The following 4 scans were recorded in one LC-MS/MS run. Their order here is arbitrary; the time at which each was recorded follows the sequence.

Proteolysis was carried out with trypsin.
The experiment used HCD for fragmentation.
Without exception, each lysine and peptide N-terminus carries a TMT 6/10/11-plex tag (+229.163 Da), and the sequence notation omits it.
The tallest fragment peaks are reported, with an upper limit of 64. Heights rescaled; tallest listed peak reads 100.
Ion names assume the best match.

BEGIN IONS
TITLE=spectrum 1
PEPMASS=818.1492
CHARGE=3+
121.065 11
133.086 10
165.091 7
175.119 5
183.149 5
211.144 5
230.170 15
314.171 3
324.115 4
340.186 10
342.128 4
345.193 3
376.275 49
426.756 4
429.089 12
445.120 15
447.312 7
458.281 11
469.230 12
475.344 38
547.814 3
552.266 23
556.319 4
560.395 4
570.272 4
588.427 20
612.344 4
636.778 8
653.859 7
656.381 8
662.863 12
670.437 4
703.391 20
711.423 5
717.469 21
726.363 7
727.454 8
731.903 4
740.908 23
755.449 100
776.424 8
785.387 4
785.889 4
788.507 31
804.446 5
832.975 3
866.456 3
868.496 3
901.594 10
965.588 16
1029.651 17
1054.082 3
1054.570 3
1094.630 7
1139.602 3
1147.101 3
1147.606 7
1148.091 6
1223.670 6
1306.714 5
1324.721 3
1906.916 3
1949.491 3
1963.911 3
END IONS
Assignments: 376.275 y1 +K; 475.344 y2 +V; 588.427 y3 +L; 717.469 y4 +E; 788.507 y5 +A; 901.594 y6 +L; 1029.651 y8 +GA; 458.281 b2 +ID; 656.381 b4 +PT; 755.449 b5 +V; 965.588 b7 +PI; 1094.630 b8 +E; 1223.670 b9 +E; 1324.721 b10 +T; 1306.714 b10-H2O; 727.454 a5; 183.149 internal PI-CO; 211.144 internal PI; 314.171 internal LAE; 340.186 internal PIE; 469.230 internal PIEE; 570.272 internal PIEET; 230.170 intact tag
Proposed sequence: IDPTVPIEETVGALAELVK
Confidence in the match: 90%
Recorded at 52.2 min

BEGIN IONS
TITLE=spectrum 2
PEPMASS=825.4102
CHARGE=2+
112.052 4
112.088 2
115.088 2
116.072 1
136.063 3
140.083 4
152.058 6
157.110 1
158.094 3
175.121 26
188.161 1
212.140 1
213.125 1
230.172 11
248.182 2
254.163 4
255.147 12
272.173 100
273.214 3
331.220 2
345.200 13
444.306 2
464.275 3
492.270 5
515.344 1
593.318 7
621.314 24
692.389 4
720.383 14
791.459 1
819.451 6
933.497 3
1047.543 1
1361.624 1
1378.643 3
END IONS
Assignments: 175.121 y1 +R; 272.173 y2 +P; 345.200 b1 +D; 492.270 b2 +F; 621.314 b3 +E; 720.383 b4 +V; 819.451 b5 +V; 933.497 b6 +N; 1047.543 b7 +N; 1378.643 b10 +ESD; 157.110 y1-H2O; 158.094 y1-NH3; 254.163 y2-H2O; 255.147 y2-NH3; 1361.624 b10-NH3; 464.275 a2; 593.318 a3; 692.389 a4; 791.459 a5; 112.088 immonium R-NH3; 230.172 intact tag
Proposed sequence: DFEVVNNESDPR
Confidence in the match: 99%
Recorded at 29.9 min

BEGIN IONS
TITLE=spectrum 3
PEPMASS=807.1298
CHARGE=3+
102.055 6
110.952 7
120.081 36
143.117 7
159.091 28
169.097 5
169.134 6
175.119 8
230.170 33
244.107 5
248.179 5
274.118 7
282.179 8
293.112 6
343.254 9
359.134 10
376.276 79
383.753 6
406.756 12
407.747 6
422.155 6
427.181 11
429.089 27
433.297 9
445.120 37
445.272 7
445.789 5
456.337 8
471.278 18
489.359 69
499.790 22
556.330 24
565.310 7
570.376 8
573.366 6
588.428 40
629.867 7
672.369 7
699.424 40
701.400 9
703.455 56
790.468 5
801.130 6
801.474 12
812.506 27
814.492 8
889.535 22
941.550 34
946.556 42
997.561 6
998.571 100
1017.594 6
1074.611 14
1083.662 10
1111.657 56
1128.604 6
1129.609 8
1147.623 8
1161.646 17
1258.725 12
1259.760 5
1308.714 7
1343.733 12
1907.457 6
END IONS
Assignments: 376.276 y1 +K; 489.359 y2 +I; 588.428 y3 +V; 703.455 y4 +D; 889.535 y5 +W; 445.272 y5++; 946.556 y6 +G; 1017.594 y7 +A; 1074.611 y8 +G; 1161.646 y9 +S; 1308.714 y10 +F; 343.254 b1 +I; 456.337 b2 +I; 570.376 b3 +N; 699.424 b4 +E; 812.506 b5 +L; 941.550 b6 +E; 998.571 b7 +G; 1111.657 b8 +I; 1258.725 b9 +F; 1083.662 a8; 801.130 p-H2O+++; 244.107 internal GW; 359.134 internal GWD; 102.055 immonium E; 120.081 immonium F; 159.091 immonium W; 230.170 intact tag
Proposed sequence: IINELEGIFSGAGWDVIK
Confidence in the match: 99%
Recorded at 51.7 min

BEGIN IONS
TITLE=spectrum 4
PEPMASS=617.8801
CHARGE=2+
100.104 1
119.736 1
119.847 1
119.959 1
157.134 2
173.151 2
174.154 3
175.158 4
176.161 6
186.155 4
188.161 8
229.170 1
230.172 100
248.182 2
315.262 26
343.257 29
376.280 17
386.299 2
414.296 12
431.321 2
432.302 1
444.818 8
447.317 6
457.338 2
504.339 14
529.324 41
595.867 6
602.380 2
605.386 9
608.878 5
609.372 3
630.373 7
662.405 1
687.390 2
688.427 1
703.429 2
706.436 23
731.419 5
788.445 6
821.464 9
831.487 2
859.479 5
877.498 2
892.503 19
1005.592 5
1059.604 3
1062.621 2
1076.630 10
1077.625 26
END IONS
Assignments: 376.280 y1 +K; 447.317 y2 +A; 504.339 y3 +G; 605.386 y4 +T; 706.436 y5 +T; 821.464 y6 +D; 892.503 y7 +A; 343.257 b1 +I; 414.296 b2 +A; 529.324 b3 +D; 630.373 b4 +T; 731.419 b5 +T; 788.445 b6 +G; 859.479 b7 +A; 688.427 y5-H2O; 315.262 a1; 386.299 a2; 602.380 a4; 703.429 a5; 831.487 a7; 608.878 p-H2O++; 609.372 p-NH3++; 230.172 intact tag
Proposed sequence: IADTTGAK
Confidence in the match: 99%
Recorded at 26.2 min